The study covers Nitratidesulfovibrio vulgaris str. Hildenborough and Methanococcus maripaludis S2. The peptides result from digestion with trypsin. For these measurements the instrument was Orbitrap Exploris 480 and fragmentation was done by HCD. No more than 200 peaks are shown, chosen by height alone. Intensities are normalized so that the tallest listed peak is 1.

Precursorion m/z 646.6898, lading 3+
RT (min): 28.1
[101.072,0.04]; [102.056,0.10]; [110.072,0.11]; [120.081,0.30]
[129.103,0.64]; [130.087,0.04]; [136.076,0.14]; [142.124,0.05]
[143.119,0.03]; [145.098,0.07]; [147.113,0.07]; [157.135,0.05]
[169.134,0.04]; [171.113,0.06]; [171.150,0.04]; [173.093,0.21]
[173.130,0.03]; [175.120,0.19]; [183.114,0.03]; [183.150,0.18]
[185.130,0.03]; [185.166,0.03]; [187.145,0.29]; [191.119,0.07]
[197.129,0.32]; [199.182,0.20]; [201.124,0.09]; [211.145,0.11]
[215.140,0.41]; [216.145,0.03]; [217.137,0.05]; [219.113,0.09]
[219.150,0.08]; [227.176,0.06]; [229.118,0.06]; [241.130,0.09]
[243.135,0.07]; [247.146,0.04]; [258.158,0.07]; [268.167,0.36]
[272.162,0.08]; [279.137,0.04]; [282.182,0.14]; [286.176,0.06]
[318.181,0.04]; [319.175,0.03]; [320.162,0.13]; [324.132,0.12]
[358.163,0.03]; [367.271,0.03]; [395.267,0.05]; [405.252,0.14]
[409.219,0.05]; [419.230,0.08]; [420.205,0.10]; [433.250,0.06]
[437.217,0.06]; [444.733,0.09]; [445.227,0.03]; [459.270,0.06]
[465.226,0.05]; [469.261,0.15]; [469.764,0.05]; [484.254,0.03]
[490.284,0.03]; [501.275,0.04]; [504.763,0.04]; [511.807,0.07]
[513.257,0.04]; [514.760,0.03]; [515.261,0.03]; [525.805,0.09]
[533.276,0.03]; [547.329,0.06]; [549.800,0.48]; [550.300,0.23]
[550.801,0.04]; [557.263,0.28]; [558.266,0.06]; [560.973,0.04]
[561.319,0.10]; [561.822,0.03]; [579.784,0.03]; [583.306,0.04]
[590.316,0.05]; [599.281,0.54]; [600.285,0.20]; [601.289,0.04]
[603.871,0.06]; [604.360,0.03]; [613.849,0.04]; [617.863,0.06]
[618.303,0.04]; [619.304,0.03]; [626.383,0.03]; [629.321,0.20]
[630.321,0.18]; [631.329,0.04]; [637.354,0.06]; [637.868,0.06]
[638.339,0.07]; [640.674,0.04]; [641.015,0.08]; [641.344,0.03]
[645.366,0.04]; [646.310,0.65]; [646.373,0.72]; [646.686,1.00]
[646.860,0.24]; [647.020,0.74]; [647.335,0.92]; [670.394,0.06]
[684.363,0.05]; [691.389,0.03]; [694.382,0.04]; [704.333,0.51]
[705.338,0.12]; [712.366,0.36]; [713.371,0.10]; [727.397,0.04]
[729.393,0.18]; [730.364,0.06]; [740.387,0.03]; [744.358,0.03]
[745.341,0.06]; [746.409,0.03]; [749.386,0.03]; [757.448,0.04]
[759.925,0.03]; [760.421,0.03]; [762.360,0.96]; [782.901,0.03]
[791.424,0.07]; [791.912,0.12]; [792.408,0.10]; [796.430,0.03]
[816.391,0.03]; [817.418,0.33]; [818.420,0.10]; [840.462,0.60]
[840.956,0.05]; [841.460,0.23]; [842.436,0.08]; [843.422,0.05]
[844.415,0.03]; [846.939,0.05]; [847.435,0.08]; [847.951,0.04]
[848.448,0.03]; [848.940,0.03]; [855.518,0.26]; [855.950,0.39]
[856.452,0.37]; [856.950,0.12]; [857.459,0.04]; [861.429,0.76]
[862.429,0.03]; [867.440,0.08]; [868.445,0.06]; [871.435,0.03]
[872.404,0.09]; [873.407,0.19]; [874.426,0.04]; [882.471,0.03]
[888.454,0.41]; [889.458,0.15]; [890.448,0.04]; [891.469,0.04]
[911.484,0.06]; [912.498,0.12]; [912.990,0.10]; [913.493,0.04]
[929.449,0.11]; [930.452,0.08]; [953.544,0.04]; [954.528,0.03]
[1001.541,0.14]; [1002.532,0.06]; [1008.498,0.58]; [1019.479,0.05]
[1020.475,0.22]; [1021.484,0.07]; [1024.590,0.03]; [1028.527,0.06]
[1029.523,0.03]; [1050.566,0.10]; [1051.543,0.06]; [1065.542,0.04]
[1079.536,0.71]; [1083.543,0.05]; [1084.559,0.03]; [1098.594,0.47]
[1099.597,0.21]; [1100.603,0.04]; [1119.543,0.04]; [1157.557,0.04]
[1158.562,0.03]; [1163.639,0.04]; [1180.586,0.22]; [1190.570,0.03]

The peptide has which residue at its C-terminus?
That is arginine (R).

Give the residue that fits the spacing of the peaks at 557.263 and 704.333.
The observed gap, 147.070, agrees with the residue mass of phenylalanine (F), 147.068.

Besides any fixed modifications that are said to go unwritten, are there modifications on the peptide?
No modification to report.

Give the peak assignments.
175.120 [y1+], 420.205 [y3+], 557.263 [y4+], 279.137 [y4++], 704.333 [y5+], 817.418 [y6+], 888.454 [y7+], 444.733 [y7++], 1001.541 [y8+], 501.275 [y8++], 1098.594 [y9+], 549.800 [y9++], 613.849 [y10++], 670.394 [y11++], 560.973 [y14+++], 258.158 [b2+], 484.254 [b4+], 599.281 [b5+], 712.366 [b6+], 840.462 [b7+], 469.261 [b8++], 525.805 [b9++], 561.319 [b10++], 617.863 [b11++], 759.925 [b13++], 882.471 [b15++], 871.435 [y7-NH3+], 241.130 [b2-NH3+], 641.015 [parent-NH3+++], 646.686 [parent+++], 282.182 [internal PLA], 358.163 [internal EDL], 395.267 [internal PLAI], 102.056 [Imm-E], 110.072 [Imm-H], 120.081 [Imm-F], 469.764 [b8++ iso1], 550.300 [y9++ iso1], 550.801 [y9++ iso2], 558.266 [y4+ iso1], 561.822 [b10++ iso1], 600.285 [b5+ iso1], 601.289 [b5+ iso2], 641.344 [parent-NH3+++ iso1], 647.020 [parent+++ iso1], 705.338 [y5+ iso1], 713.371 [b6+ iso1], 760.421 [b13++ iso1], 818.420 [y6+ iso1], 841.460 [b7+ iso1], 889.458 [y7+ iso1], 1099.597 [y9+ iso1], 1100.603 [y9+ iso2]

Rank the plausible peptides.
TRPEDLKPLAIFHMNR
Probability: 99%
Competing matches: none found
Probable co-eluting peptide: ITAFVDGMNAVR [z=2] - 215.140 [b2+], 286.176 [b3+], 433.250 [b4+], 459.270 [y4+], 647.335 [y6+], 762.360 [y7+], 861.429 [y8+], 1008.498 [y9+], 1079.536 [y10+], 1180.586 [y11+]